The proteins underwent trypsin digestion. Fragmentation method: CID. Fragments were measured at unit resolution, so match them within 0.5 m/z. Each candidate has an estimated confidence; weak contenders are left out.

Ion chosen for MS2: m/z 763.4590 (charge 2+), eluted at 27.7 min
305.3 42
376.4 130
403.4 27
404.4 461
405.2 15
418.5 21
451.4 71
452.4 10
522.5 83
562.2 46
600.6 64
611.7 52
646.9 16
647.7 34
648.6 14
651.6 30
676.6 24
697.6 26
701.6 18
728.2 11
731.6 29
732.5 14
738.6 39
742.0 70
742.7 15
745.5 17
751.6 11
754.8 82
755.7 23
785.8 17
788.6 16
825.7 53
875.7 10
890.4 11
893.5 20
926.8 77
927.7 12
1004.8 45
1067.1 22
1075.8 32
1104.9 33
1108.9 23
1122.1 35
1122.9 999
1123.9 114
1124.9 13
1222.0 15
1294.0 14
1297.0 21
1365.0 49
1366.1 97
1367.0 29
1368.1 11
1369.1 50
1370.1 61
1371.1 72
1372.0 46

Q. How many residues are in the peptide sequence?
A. Residues: 9.

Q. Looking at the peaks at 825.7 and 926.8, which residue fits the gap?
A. Gap of 101.1 observed, consistent with residue mass 101.0 for threonine (T).

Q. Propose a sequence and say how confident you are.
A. [TMTpro]-VPVTSSEAK[TMTpro]
Estimated confidence: 99%
Lower-ranked matches: none

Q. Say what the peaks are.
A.
  376.4 a1
  404.4 b1
  405.2 b1 isotope
  451.4 y1
  452.4 y1 isotope
  522.5 y2
  562.2 y8++
  600.6 b3
  651.6 y3
  701.6 b4
  738.6 y4
  754.8 precursor-H2O++
  788.6 b5
  825.7 y5
  875.7 b6
  926.8 y6
  927.7 y6 isotope
  1004.8 b7
  1075.8 b8
  1104.9 y8-H2O
  1122.9 y8
  1123.9 y8 isotope

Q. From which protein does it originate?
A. DNA polymerase eta (POLH, Q9Y253), residues 454 to 462.